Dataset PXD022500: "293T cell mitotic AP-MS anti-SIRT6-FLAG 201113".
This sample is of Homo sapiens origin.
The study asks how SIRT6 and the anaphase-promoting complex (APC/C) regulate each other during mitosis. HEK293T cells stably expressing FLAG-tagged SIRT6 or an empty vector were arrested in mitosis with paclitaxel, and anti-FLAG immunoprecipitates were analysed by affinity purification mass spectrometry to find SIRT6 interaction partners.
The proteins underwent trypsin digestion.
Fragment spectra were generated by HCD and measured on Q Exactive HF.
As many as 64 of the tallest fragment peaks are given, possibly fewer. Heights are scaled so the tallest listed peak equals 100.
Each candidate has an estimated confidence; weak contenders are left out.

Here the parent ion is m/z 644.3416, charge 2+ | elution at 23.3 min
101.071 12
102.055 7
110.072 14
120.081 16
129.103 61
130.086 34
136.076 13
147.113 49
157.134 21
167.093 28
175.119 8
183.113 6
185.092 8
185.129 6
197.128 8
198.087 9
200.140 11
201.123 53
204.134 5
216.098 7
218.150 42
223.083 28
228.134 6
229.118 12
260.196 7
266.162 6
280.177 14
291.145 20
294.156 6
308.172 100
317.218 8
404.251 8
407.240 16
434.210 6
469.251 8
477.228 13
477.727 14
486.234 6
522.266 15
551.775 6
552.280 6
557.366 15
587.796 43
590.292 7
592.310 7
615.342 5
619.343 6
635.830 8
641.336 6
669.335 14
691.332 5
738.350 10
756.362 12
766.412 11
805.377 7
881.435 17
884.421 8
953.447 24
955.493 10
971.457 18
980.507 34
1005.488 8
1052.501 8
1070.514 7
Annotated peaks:
147.113,y1 +K
218.150,y2 +A
317.218,y3 +V
404.251,y4 +S
619.343,y6 +SQ
766.412,y7 +F
881.435,y8 +D
980.507,y9 +V
587.796,y10++ +H[+57.0215]
308.172,b2 +IH[+57.0215]
407.240,b3 +V
522.266,b4 +D
669.335,b5 +F
756.362,b6 +S
884.421,b7 +Q
971.457,b8 +S
486.234,b8++
129.103,y1-H2O
130.086,y1-NH3
200.140,y2-H2O
201.123,y2-NH3
738.350,b6-H2O
953.447,b8-H2O
477.228,b8-H2O++
280.177,a2
635.830,precursor-NH3++
198.087,SQ-H2O internal
216.098,SQ internal
266.162,H[+57.0215]V-CO internal
294.156,H[+57.0215]V internal
101.071,imm(Q)
110.072,imm(H)
120.081,imm(F)
477.727,b8-H2O++ iso1
Interpretation: IH[+57.0215]VDFSQSVAK - likely
Measured neutral mass: 1286.669 Da